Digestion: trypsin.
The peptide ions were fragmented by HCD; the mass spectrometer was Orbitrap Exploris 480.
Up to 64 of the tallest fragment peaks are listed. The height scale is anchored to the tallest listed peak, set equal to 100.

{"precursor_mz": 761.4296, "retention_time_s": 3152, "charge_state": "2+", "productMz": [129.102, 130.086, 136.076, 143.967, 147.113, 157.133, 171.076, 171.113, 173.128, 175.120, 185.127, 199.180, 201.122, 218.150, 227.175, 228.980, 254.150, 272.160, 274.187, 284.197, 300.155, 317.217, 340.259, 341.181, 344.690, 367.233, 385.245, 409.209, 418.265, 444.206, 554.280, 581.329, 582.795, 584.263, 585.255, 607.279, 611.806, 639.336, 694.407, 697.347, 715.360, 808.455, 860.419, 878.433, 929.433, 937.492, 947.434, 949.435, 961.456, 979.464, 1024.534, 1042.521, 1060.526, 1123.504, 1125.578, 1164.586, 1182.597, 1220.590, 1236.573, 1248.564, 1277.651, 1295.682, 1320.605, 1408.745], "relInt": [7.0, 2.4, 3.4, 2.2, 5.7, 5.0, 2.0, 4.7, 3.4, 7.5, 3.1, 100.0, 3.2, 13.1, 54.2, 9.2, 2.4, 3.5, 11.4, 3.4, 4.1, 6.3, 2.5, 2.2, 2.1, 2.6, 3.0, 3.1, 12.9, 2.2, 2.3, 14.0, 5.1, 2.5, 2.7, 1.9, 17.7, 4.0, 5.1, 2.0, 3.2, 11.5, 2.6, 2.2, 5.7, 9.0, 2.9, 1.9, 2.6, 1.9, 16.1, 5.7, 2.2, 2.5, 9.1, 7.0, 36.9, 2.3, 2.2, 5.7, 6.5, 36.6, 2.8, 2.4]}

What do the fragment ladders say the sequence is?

A precursor at m/z 761.4296 with charge 2+ means a neutral mass of 1520.845 Da.

y series, reading in from the C-terminus, initial value water plus a proton (19.018):
y1 147.113: +128.095 = K
y2 218.150: +71.037 = A
y3 317.217: +99.067 = V
y4 418.265: +101.048 = T
y5 581.329: +163.064 = Y
y6 694.407: +113.078 = L/I
y7 808.455: +114.048 = N
y8 937.492: +129.037 = E
y9 1024.534: +87.042 = S
y10 1125.578: +101.044 = T
y11 1182.597: +57.019 = G
y12 1295.682: +113.085 = L/I
Remainder from the last y ion to MH+: 226.17 = a mass that would fit L/I + L/I

b ions: N-terminus first, starting mass one proton (1.007):
b2 227.175: +226.168 = a mass that would fit L/I + L/I
b3 340.259: +113.084 = L/I

Sequence with mass gaps: [226.168 Da]LGTSENLYTVAK. L stands for leucine or isoleucine, which have the same mass.

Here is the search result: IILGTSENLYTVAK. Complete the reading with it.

II accounts for the 226.168 gap (calc. 226.168).
Calculated mass 1520.845 Da; observed 1520.845 Da.

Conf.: secure
Peak labels: 147.113 [y1 +K]; 218.150 [y2 +A]; 317.217 [y3 +V]; 418.265 [y4 +T]; 581.329 [y5 +Y]; 694.407 [y6 +L]; 808.455 [y7 +N]; 937.492 [y8 +E]; 1024.534 [y9 +S]; 1125.578 [y10 +T]; 1182.597 [y11 +G]; 1295.682 [y12 +L]; 227.175 [b2 +II]; 340.259 [b3 +L]; 129.102 [y1-H2O]; 130.086 [y1-NH3]; 201.122 [y2-NH3]; 1164.586 [y11-H2O]; 582.795 [y11-H2O++]; 639.336 [y12-H2O++]; 199.180 [a2]; 171.113 [int(LG)]; 254.150 [int(LGT-H2O)]; 272.160 [int(LGT)]; 284.197 [int(ILG)]; 385.245 [int(ILGT)]; 444.206 [int(SENL)]; 136.076 [imm Y]